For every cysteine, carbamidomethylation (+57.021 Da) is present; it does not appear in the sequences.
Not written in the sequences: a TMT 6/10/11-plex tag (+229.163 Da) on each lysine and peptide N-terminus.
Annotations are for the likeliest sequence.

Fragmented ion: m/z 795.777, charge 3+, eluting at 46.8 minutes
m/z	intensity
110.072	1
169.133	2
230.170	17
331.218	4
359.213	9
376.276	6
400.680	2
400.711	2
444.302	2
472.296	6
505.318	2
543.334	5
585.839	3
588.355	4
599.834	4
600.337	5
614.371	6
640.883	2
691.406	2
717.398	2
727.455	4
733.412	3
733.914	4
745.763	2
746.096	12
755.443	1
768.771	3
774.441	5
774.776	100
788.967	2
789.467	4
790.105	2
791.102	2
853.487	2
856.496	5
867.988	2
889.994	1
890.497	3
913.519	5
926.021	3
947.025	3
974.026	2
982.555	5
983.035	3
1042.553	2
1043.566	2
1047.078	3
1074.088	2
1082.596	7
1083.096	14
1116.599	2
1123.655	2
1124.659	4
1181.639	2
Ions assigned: 376.276 y1; 505.318 y2; 359.213 b1; 472.296 b2; 543.334 b3; 614.371 b4; 727.455 b5; 856.496 b6; 913.519 b7; 1042.553 b8; 599.834 b9++; 588.355 y3-CH4SO; 717.398 y4-CH4SO; 1123.655 y8-CH4SO; 1181.639 b9-NH3; 331.218 a1; 444.302 a2; 774.441 prec-CH4SO+++; 790.105 prec-NH3+++; 230.170 cleaved tag; 600.337 b9++ isotope; 1043.566 b8 isotope
Putative IDs:
1. EIAALEGERPLPVEM[Oxidation]EK (secure)
PTMs: oxidation on M15
Elemental formula: C99[13C]8H179N23[15N]2O33S
Monoisotopic mass: 2384.3027 Da
Matched intensity: 33%
Bond coverage: 11 of 16
Protein's organism: Rattus norvegicus
Measured neutral mass: 2384.309 Da

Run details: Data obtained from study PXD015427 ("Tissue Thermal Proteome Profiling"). Species of origin: Rattus norvegicus. The digest was prepared with trypsin. Fragmentation was carried out by HCD, with Q Exactive as the instrument.